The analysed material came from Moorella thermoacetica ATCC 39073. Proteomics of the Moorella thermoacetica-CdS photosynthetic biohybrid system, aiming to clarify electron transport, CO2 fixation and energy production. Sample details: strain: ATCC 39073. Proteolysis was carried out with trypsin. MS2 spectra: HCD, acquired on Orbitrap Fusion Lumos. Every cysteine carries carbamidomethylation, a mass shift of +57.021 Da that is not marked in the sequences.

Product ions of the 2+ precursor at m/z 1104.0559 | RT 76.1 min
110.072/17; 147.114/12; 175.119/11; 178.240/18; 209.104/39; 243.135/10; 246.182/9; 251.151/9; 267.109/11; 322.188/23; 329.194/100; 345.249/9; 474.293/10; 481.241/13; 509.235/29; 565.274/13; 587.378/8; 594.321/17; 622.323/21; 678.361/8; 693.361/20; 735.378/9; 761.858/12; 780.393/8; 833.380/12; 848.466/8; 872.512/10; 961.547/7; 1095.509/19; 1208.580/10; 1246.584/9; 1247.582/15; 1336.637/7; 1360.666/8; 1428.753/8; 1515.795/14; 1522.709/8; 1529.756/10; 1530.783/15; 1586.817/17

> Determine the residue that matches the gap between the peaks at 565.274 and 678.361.
It works out to 113.087, which fits leucine or isoleucine (L/I) (residue mass 113.084).

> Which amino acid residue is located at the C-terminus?
Arginine [R].

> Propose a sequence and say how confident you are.
AHLQDIGIIGQVEPEYDPGR [99%]

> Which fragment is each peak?
y1 = 175.119 | y3 = 329.194 | y7 = 833.380 | y14 = 1529.756 | b2 = 209.104 | b3 = 322.188 | b5 = 565.274 | b6 = 678.361 | b7 = 735.378 | b8 = 848.466 | b9 = 961.547 | internal-HL = 251.151 | imm H = 110.072

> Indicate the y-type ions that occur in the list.
y1, y3, y7 and y14.

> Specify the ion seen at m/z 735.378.
Assignment for m/z 735.378: b7, i.e. the first 7 residues (AHLQDIG), charge 1+.